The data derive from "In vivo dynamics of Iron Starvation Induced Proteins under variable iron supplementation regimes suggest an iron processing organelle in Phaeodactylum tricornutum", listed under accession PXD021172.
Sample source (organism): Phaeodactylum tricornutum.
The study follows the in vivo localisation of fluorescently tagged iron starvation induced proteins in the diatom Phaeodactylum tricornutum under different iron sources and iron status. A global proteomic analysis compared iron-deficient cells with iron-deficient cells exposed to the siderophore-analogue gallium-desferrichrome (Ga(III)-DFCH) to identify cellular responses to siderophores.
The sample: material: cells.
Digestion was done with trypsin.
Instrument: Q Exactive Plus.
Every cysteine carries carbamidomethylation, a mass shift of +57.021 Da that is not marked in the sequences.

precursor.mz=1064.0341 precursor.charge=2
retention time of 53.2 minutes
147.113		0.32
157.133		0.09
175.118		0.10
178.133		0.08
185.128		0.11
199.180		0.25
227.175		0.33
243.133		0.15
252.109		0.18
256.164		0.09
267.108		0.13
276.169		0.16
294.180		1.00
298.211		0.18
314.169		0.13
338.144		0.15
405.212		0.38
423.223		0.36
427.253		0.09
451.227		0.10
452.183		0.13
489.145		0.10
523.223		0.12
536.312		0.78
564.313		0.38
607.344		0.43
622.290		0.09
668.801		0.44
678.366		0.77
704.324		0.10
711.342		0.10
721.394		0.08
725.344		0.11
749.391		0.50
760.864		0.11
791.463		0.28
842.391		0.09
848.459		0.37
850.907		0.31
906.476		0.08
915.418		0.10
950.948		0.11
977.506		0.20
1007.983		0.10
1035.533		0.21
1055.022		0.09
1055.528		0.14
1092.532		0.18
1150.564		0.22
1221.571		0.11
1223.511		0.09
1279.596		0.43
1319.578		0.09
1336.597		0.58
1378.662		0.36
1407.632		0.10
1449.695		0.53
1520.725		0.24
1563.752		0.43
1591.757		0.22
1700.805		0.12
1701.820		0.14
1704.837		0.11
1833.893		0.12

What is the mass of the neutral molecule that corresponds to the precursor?
Mass (neutral) 2126.054 Da, computed as (m/z − 1.00728) × 2.

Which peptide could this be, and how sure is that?
ILAEHNAVEDEDIAALEFK (prob. 0.99)

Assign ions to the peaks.
147.113 y1, 157.133 int(LA-CO), 185.128 int(LA), 199.180 a2, 227.175 b2, 243.133 int(LE), 252.109 int(HN), 256.164 int(IAA), 267.108 int(EH), 276.169 y2-H2O, 294.180 y2, 298.211 b3, 314.169 int(LAE), 338.144 int(AEH), 405.212 y3-H2O, 423.223 y3, 427.253 b4, 451.227 int(LAEH), 489.145 int(EDED), 536.312 y4, 564.313 b5, 607.344 y5, 668.801 b12^2, 721.394 a7, 725.344 b13^2, 749.391 b7, 760.864 b14^2, 791.463 y7, 842.391 y15-NH3^2, 848.459 b8, 850.907 y15^2, 950.948 y17^2, 977.506 b9, 1035.533 y9, 1055.022 p-H2O^2, 1055.528 p-NH3^2, 1092.532 b10, 1150.564 y10, 1221.571 b11, 1279.596 y11, 1319.578 b12-NH3, 1336.597 b12, 1378.662 y12, 1449.695 b13, 1520.725 b14, 1563.752 y14, 1591.757 b15, 1700.805 y15, 1701.820 y15+i, 1704.837 b16, 1833.893 b17